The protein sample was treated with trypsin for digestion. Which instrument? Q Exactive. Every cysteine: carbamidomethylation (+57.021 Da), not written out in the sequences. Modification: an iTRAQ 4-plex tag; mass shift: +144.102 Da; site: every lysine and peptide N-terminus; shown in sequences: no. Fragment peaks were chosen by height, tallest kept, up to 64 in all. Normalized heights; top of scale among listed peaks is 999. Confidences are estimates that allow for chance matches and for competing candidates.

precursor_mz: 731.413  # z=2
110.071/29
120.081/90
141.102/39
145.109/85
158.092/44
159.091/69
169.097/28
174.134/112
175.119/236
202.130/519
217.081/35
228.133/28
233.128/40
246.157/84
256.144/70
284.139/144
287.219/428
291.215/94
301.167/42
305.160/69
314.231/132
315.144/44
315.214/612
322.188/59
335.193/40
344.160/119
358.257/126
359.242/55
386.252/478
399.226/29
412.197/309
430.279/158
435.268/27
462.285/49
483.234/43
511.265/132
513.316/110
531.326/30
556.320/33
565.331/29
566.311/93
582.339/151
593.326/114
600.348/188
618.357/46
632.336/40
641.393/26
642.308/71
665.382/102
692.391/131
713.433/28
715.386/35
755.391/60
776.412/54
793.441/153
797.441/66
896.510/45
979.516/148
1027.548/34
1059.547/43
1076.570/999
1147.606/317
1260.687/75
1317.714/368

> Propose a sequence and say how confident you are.
1. GIAPWQVMLFR (confidence 99%)

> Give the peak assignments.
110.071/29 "unassigned"
120.081/90 "imm(F)"
141.102/39 "int(AP-28)"
145.109/85 "tag ion"
158.092/44 "y(1)-17"
159.091/69 "imm(W)"
169.097/28 "int(AP)"
174.134/112 "a(1)"
175.119/236 "y(1)"
202.130/519 "b(1)"
217.081/35 "unassigned"
228.133/28 "int(QV)"
233.128/40 "unassigned"
246.157/84 "unassigned"
256.144/70 "int(PW-28)"
284.139/144 "int(PW)"
287.219/428 "a(2)"
291.215/94 "unassigned"
301.167/42 "unassigned"
305.160/69 "y(2)-17"
314.231/132 "unassigned"
315.144/44 "int(WQ)"
315.214/612 "b(2)"
322.188/59 "y(2)"
335.193/40 "unassigned"
344.160/119 "unassigned"
358.257/126 "a(3)"
359.242/55 "unassigned"
386.252/478 "b(3)"
399.226/29 "unassigned"
412.197/309 "int(PWQ)"
430.279/158 "unassigned"
435.268/27 "y(3)"
462.285/49 "unassigned"
483.234/43 "int(APWQ)"
511.265/132 "int(PWQV)"
513.316/110 "unassigned"
531.326/30 "unassigned"
556.320/33 "unassigned"
565.331/29 "unassigned"
566.311/93 "y(4)"
582.339/151 "unassigned"
593.326/114 "unassigned"
600.348/188 "unassigned"
618.357/46 "unassigned"
632.336/40 "unassigned"
641.393/26 "unassigned"
642.308/71 "int(PWQVM)"
665.382/102 "y(5)"
692.391/131 "unassigned"
713.433/28 "unassigned"
715.386/35 "unassigned"
755.391/60 "int(PWQVML)"
776.412/54 "y(6)-17"
793.441/153 "y(6)"
797.441/66 "b(6)"
896.510/45 "b(7)"
979.516/148 "y(7)"
1027.548/34 "b(8)"
1059.547/43 "y(8)-17"
1076.570/999 "y(8)"
1147.606/317 "y(9)"
1260.687/75 "y(10)"
1317.714/368 "unassigned"

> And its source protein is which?
Prothrombin (F2, P19221), residues 370 to 380.

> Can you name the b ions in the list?
b1, b2, b3, b6, b7 and b8.